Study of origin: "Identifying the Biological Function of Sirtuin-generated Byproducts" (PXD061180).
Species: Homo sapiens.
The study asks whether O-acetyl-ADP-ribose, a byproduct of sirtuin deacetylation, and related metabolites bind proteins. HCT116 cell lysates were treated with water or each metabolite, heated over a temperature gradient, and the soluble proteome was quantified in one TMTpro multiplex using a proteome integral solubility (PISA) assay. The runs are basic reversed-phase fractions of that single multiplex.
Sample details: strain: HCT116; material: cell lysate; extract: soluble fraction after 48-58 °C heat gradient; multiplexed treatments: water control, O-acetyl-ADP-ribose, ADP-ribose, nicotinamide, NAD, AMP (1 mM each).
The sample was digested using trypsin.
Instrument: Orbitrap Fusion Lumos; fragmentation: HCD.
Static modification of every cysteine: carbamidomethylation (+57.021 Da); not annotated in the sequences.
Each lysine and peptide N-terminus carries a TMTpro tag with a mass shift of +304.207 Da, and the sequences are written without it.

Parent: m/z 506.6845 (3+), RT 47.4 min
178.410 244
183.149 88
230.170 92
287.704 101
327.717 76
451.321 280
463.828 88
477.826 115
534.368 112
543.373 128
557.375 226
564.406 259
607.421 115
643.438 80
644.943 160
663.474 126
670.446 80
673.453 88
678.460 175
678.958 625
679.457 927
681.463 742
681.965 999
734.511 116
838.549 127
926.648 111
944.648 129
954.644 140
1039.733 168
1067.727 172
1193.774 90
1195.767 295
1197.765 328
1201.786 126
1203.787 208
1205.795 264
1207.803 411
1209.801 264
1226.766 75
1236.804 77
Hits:
1. LRPIAVIK (very strong, 99%)
Molecular formula: C59[13C]14H130N14[15N]4O15
Explained intensity: 25%
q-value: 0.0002
Organism: Homo sapiens
Measured neutral mass: 1517.032 Da
Stretches of unproven order: L1-R2, P3-I4
Marked peaks: 451.321 (y1); 564.406 (y2); 663.474 (y3); 734.511 (y4); 944.648 (y6); 287.704 (b2++); 954.644 (b6); 477.826 (b6++); 1067.727 (b7); 534.368 (b7++); 557.375 (b2-NH3); 327.717 (b3-NH3++); 838.549 (b5-NH3); 926.648 (a6); 1039.733 (a7)